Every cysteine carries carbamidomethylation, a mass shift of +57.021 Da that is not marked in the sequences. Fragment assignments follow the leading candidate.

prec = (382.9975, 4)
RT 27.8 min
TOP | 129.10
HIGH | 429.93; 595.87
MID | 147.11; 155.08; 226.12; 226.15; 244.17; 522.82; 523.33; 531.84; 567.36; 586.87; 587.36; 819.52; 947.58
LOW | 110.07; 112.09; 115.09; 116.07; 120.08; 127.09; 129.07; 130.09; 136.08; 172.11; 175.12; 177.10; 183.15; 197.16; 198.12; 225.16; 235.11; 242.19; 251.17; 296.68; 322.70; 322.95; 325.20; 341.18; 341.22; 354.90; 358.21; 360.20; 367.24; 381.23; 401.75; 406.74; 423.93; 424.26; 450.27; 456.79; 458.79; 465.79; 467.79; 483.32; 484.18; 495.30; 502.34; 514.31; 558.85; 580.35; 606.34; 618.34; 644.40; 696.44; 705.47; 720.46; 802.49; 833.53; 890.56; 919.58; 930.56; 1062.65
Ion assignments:
| m/z | ion |
|---|---|
| 147.11 | y1 +K |
| 244.17 | y2 +P |
| 358.21 | y3 +N |
| 696.44 | y6 +PKL |
| 483.32 | y8++ +LR |
| 531.84 | y9++ +P |
| 354.90 | y9+++ |
| 567.36 | y10++ +A |
| 595.87 | y11++ +G |
| 644.40 | y12++ +P |
| 429.93 | y12+++ |
| 322.70 | y12++++ |
| 242.19 | b2 +LK |
| 833.53 | b8 |
| 465.79 | b9++ +P |
| 129.10 | y1-H2O |
| 130.09 | y1-NH3 |
| 226.15 | y2-H2O |
| 341.18 | y3-NH3 |
| 523.33 | y9-NH3++ |
| 558.85 | y10-NH3++ |
| 587.36 | y11-NH3++ |
| 225.16 | b2-NH3 |
| 450.27 | b5-NH3 |
| 456.79 | b9-H2O++ |
| 127.09 | internal PG-CO |
| 129.07 | internal GA |
| 155.08 | internal PG |
| 226.12 | internal PGA |
| 367.24 | internal PLR |
| 705.47 | internal PLRPKL |
| 112.09 | imm R-NH3 |
| 322.95 | y12++++ M+1 |
Rank 1: LKPGAPLRPKLNPK
Confidence in the match: confident
Competing matches: -
Calculated monoisotopic mass: 1527.9613 Da | Bond coverage: 10 of 13 | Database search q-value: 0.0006 | Taxon: Homo sapiens | Measured neutral mass: 1527.961 Da

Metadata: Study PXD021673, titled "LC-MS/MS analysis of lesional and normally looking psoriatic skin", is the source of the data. The sample under study is from Homo sapiens. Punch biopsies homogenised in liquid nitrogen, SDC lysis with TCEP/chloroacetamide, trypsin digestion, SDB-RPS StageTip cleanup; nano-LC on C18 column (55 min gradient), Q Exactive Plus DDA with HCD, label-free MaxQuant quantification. Sample details: material: healthy skin; clinical group: healthy volunteer. The proteins were cleaved with trypsin. Which fragmentation method? HCD.